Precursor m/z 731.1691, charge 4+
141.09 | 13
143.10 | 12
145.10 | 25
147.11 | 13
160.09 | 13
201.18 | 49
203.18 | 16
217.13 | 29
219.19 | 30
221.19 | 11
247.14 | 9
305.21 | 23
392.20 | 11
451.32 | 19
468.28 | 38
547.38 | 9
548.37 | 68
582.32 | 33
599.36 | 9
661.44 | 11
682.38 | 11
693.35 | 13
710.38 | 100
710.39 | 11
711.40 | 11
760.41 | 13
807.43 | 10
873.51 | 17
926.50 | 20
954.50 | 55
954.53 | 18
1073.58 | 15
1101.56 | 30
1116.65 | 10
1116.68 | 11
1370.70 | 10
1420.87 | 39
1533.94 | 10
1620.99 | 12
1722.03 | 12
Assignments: {"247.14": "int(FV)", "305.21": "tag ion", "392.20": "int(PFF)", "451.32": "y1", "468.28": "b1", "547.38": "y4(2+)", "548.37": "y2", "582.32": "b2", "661.44": "y3", "682.38": "a3", "693.35": "b3-NH3", "710.38": "b3", "760.41": "int(PDDK(itraq8))", "807.43": "b4", "926.50": "a5", "954.50": "b5", "1101.56": "b6", "1370.70": "b9-H2O", "1420.87": "y7", "1533.94": "y8", "1620.99": "y9", "1722.03": "y10"}
ID: (itraq8)-YNQPFFVTSLPDDK(itraq8)IPK(itraq8), 99%
Molecular formula: C116[13C]21H213N30[15N]3O36; Calculated monoisotopic mass: 2920.6467 Da; Mass error: +0.2 ppm; Matched intensity: 64%; Cleavages seen: 14 of 16; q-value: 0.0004; Organism: Mus musculus; Residues whose order the peaks leave open: P11-D13

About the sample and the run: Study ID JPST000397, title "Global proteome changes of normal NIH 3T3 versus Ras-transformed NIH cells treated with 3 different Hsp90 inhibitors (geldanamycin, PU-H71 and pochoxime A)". The material is from Mus musculus. Sample details: material: cultured fibroblast cells; time: 24 h treatment; medium: DMEM with 10% fetal bovine serum; mixed in run: normal NIH-3T3 and Ras-transformed NIH-3T3 cells treated with vehicle (DMSO), geldanamycin, PU-H71 or pochoxime A. Digestion: trypsin. Data were collected on TripleTOF 5600.